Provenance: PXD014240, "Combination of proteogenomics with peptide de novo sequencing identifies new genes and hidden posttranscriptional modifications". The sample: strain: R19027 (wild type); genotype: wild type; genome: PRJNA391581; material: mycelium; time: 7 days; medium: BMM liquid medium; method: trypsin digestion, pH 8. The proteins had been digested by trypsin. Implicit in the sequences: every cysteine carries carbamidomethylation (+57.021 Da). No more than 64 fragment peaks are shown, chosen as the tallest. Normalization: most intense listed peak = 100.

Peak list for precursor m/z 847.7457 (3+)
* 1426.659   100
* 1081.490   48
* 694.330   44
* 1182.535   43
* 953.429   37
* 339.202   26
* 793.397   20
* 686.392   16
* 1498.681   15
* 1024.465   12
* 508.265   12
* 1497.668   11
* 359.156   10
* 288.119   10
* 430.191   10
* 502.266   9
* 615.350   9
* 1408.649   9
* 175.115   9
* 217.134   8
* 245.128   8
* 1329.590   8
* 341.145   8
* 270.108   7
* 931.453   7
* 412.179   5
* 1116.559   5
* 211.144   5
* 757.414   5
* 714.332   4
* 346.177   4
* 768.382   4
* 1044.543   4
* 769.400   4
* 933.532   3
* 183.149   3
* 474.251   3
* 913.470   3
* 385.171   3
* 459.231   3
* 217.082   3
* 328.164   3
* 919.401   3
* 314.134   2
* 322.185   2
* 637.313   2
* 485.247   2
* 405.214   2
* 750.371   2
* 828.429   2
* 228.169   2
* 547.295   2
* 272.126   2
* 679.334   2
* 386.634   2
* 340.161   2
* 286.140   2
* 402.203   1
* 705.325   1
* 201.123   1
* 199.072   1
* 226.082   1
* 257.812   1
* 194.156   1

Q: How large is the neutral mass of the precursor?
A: Computed: 2540.215 Da. Method: (m/z − 1.00728) × 3.

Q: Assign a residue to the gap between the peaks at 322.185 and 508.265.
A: A difference of 186.080 is observed; it matches tryptophan (W), residue mass 186.079.

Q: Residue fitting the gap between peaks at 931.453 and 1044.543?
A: The difference is 113.090, which corresponds to leucine or isoleucine (L/I), residue mass 113.084.

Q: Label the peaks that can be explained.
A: [(322.185, "y2 +FR"), (508.265, "y3 +W"), (637.313, "y4 +E"), (694.330, "y5 +G"), (793.397, "y6 +V"), (953.429, "y7 +C"), (1024.465, "y8 +A"), (1081.490, "y9 +G"), (1182.535, "y10 +T"), (1329.590, "y11 +F"), (1426.659, "y12 +P"), (288.119, "b3 +ASE"), (359.156, "b4 +A"), (430.191, "b5 +A"), (768.382, "b8 +PLQ"), (931.453, "b9 +Y"), (1044.543, "b10 +L"), (1408.649, "y12-H2O"), (705.325, "y12-NH3++"), (270.108, "b3-H2O"), (341.145, "b4-H2O"), (412.179, "b5-H2O"), (750.371, "b8-H2O"), (183.149, "internal PL-CO"), (199.072, "internal SE-H2O"), (211.144, "internal PL"), (217.082, "internal SE"), (217.134, "internal PF-CO"), (245.128, "internal PF"), (272.126, "internal EAA"), (286.140, "internal VGE"), (328.164, "internal PFT-H2O"), (339.202, "internal PLQ"), (346.177, "internal PFT"), (405.214, "internal LQY"), (502.266, "internal PLQY"), (615.350, "internal PLQYL")]

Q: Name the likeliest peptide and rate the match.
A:
  ASEAAPLQYLAPFTGACVGEWFR (confidence 99%)

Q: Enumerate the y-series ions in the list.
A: y2, y3, y4, y5, y6, y7, y8, y9, y10, y11 and y12.

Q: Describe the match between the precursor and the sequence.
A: A theoretical m/z of 847.7459 puts the error at -0.2 ppm.